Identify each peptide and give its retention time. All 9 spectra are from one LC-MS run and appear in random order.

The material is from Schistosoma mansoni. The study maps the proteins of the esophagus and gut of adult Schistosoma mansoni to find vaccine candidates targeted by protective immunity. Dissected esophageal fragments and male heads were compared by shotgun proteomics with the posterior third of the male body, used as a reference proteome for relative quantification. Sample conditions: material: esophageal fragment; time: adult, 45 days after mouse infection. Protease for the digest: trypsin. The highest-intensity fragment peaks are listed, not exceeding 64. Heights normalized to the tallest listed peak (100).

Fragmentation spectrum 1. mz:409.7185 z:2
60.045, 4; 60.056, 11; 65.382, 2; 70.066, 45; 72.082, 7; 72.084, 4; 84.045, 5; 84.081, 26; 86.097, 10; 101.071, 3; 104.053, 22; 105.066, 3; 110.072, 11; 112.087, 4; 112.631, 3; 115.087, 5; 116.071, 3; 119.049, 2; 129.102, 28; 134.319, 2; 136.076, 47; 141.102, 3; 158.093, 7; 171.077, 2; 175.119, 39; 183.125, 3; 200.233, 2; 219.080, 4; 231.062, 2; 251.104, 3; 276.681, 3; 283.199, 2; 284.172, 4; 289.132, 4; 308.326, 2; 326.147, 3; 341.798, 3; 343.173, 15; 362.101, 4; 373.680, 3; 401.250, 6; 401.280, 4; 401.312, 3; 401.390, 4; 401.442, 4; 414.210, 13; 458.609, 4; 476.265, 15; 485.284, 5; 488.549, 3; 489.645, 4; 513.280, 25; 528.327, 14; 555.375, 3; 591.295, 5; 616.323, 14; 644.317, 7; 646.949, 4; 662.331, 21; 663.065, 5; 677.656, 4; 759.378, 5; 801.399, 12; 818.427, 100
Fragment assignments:
175.119 y1
476.265 y4
591.295 y5
662.331 y6
343.173 b3
414.210 b4
513.280 b5
644.317 b6
158.093 y1-NH3
289.132 y2-NH3
326.147 b3-NH3
485.284 a5
616.323 a6
818.427 p
72.082 imm. V
104.053 imm. M
112.087 imm. R-NH3
Assignment: RADAVMR
Confidence: firm
Retention time: 16.5 min

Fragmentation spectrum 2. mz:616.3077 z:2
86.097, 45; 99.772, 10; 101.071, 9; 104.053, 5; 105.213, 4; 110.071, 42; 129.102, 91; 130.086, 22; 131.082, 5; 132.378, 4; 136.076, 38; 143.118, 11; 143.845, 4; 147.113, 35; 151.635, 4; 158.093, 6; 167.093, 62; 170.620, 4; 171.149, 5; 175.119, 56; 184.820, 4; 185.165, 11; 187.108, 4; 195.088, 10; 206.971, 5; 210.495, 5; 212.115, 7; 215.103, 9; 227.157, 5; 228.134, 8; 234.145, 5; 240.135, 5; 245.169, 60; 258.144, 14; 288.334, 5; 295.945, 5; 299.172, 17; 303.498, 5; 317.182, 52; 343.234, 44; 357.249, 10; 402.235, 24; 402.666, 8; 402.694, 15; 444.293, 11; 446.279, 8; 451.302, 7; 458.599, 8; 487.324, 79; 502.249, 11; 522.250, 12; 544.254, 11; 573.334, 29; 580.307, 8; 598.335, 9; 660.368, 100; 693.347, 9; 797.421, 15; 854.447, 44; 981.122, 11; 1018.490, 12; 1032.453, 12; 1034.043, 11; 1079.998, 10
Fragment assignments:
175.119 y1
444.293 y4
573.334 y5
660.368 y6
797.421 y7
854.447 y8
215.103 b2
158.093 y1-NH3
187.108 a2
110.071 imm. H
136.076 imm. Y
Assignment: VDYGHSEVAVR
Confidence: firm
Retention time: 26.4 min

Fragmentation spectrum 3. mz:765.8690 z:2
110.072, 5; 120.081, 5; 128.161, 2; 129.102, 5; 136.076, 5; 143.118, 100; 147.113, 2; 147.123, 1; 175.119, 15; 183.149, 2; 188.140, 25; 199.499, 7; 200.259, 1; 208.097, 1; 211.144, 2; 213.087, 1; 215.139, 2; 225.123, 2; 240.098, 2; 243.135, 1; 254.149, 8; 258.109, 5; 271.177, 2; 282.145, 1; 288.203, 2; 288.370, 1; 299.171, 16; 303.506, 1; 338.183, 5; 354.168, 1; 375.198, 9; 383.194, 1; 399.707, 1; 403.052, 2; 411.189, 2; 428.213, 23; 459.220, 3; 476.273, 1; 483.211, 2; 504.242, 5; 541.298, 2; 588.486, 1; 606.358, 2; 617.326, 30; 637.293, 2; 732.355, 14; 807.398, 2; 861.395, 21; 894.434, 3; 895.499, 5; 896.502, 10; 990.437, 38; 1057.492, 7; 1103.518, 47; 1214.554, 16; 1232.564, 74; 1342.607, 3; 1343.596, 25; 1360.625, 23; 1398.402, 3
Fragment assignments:
175.119 y1
338.183 y2
807.398 y7
1057.492 y9
1360.625 y12
637.293 b6
894.434 b9
732.355 y6-H2O
1342.607 y12-H2O
1343.596 y12-NH3
143.118 a2
136.076 imm. Y
Assignment: GIGM[Oxidation]VYSGLSPDYR
Confidence: firm
Retention time: 49.0 min

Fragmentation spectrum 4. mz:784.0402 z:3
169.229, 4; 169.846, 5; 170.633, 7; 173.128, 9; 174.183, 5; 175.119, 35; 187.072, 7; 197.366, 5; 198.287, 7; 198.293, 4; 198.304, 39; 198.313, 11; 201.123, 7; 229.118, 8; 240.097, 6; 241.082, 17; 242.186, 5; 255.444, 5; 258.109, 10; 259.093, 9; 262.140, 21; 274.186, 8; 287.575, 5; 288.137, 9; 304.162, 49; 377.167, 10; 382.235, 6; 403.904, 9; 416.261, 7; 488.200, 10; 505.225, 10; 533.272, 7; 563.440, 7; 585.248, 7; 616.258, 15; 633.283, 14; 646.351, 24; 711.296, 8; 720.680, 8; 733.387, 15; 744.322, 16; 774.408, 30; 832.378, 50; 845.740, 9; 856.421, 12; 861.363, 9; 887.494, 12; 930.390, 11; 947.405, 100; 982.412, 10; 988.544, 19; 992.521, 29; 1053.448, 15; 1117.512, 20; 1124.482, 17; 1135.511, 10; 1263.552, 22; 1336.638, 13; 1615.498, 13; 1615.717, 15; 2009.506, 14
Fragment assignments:
262.140 y2
377.167 y3
505.225 y4
633.283 y5
832.378 y7
947.405 y8
1117.512 y10
242.186 b2
646.351 b5
733.387 b6
488.200 y4-NH3
616.258 y5-NH3
744.322 y6-NH3
533.272 internal KQEF
Assignment: LKQEFSIEEEGLDAQQQDDK
Confidence: firm
Retention time: 44.1 min

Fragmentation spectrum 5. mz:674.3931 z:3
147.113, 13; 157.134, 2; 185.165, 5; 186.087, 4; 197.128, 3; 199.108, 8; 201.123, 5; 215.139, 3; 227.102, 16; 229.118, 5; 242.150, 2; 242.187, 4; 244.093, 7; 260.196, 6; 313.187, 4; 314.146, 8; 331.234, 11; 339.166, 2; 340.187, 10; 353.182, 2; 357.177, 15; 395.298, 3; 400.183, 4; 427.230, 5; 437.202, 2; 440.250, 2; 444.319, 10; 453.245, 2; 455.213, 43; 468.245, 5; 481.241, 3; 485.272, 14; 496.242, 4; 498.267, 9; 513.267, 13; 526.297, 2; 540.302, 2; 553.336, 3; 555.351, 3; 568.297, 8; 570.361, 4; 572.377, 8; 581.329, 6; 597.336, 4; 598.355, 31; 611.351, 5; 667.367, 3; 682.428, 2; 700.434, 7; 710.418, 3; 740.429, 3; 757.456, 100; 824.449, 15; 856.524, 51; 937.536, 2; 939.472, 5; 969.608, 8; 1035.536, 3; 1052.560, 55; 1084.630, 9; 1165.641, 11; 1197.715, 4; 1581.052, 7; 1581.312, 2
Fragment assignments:
147.113 y1
260.196 y2
331.234 y3
444.319 y4
572.377 y5
700.434 y6
757.456 y7
856.524 y8
969.608 y9
1084.630 y10
1197.715 y11
242.187 b2
485.272 b4
598.355 b5
824.449 b7
937.536 b8
1052.560 b9
1165.641 b10
555.351 y5-NH3
740.429 y7-NH3
468.245 b4-NH3
581.329 b5-NH3
1035.536 b9-NH3
570.361 a5
186.087 internal GQ
199.108 internal PE-CO
201.123 internal LD-CO
227.102 internal PE
229.118 internal LD
242.150 internal QL
244.093 internal NE
313.187 internal QLA
314.146 internal GQQ
339.166 internal NEI-H2O
340.187 internal EIP
357.177 internal NEI
427.230 internal GQQL
455.213 internal PELD
568.297 internal PELDI
667.367 internal PELDIV
Assignment: IKNEIPELDIVGQQLAIK
Confidence: firm
Retention time: 62.0 min

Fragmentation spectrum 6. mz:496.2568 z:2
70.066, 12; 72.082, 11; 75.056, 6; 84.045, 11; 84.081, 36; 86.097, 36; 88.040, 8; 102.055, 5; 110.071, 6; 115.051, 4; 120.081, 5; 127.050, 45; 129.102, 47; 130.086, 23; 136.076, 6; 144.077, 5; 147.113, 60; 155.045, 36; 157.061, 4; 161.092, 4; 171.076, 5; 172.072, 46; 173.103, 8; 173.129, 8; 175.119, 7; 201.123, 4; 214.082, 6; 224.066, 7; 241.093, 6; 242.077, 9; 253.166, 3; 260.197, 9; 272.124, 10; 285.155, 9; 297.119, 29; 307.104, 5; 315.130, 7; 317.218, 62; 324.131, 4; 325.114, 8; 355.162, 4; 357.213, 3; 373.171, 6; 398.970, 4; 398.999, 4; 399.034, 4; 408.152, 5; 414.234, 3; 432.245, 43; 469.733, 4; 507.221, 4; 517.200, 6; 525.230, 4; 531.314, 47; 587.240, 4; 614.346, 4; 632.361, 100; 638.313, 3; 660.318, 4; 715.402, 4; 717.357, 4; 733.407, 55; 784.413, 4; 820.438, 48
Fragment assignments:
147.113 y1
260.197 y2
317.218 y3
432.245 y4
531.314 y5
632.361 y6
733.407 y7
820.438 y8
172.072 b2
129.102 y1-H2O
130.086 y1-NH3
414.234 y4-H2O
614.346 y6-H2O
715.402 y7-H2O
155.045 b2-NH3
241.093 b3-H2O
242.077 b3-NH3
144.077 a2
173.129 internal TV-CO
201.123 internal TV
272.124 internal VDG
373.171 internal TVDG
72.082 imm. V
84.081 imm. K-NH3
86.097 imm. L/I
88.040 imm. D
Assignment: GNSTTVDGLK
Confidence: firm
Retention time: 23.9 min

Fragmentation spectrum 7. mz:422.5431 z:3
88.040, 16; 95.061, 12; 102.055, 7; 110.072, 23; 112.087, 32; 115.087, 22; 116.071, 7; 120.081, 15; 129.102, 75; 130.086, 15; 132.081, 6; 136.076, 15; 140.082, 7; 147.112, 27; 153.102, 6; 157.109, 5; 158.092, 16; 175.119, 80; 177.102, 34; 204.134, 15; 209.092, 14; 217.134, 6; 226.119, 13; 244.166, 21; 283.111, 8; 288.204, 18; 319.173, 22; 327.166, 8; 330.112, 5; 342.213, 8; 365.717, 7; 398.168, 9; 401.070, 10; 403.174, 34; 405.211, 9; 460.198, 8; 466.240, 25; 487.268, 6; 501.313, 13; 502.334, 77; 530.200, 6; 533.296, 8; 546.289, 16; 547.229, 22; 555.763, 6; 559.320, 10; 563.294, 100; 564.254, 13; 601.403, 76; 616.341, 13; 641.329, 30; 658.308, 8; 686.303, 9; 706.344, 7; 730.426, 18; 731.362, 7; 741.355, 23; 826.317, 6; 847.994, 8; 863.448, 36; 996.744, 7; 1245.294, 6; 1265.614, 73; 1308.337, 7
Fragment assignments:
175.119 y1
319.173 y3
466.240 y4
563.294 y5
863.448 y8
403.174 b3
460.198 b4
547.229 b5
157.109 y1-H2O
158.092 y1-NH3
530.200 b5-NH3
686.303 b6-NH3
1265.614 p
88.040 imm. D
112.087 imm. R-NH3
120.081 imm. F
Assignment: RMDGSRPFGSR
Confidence: firm
Retention time: 23.0 min

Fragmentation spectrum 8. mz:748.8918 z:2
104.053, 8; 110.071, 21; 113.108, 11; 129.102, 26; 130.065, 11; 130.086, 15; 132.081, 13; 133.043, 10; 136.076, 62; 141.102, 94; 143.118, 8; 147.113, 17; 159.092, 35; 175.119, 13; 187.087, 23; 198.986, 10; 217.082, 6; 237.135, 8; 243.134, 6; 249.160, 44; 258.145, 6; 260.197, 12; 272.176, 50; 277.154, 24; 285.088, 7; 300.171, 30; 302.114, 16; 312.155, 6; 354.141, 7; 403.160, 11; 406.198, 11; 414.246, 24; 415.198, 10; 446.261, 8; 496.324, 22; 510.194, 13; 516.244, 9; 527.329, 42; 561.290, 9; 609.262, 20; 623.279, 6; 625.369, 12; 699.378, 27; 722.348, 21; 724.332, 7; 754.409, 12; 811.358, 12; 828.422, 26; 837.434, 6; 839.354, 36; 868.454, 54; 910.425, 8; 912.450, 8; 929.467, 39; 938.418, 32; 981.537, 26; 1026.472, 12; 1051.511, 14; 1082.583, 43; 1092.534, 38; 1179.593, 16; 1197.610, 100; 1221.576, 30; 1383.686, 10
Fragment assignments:
147.113 y1
260.197 y2
496.324 y4
625.369 y5
754.409 y6
868.454 y7
981.537 y8
1082.583 y9
1197.610 y10
1383.686 y11
300.171 b2
415.198 b3
516.244 b4
129.102 y1-H2O
130.086 y1-NH3
1179.593 y10-H2O
272.176 a2
403.160 internal WDT
510.194 internal NEEH
110.071 imm. H
159.092 imm. W
Assignment: IWDTINEEHVLK
Confidence: firm
Retention time: 45.6 min

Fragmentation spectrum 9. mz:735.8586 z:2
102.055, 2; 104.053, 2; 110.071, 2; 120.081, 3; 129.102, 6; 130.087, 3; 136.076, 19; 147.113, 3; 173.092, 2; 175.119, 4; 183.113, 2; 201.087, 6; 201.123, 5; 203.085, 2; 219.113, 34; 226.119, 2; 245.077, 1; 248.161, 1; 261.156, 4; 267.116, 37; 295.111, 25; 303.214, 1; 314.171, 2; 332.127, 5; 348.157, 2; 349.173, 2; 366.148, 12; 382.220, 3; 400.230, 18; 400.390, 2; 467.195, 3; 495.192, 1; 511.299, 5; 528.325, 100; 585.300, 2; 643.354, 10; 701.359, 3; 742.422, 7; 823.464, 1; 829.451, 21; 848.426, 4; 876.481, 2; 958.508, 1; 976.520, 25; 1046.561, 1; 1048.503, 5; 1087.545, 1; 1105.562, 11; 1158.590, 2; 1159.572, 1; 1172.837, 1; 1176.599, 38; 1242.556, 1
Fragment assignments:
147.113 y1
303.214 y2
528.325 y4
643.354 y5
742.422 y6
829.451 y7
976.520 y8
1105.562 y9
1176.599 y10
295.111 b2
366.148 b3
495.192 b4
129.102 y1-H2O
130.087 y1-NH3
511.299 y4-NH3
958.508 y8-H2O
1087.545 y9-H2O
1158.590 y10-H2O
1159.572 y10-NH3
267.116 a2
467.195 a4
173.092 internal AE-CO
201.087 internal AE
203.085 internal MA
226.119 internal PQ
332.127 internal MAE
348.157 internal AEF
382.220 internal PQR
102.055 imm. E
104.053 imm. M
120.081 imm. F
136.076 imm. Y
Assignment: YMAEFSVDPQRK
Confidence: firm
Retention time: 38.2 min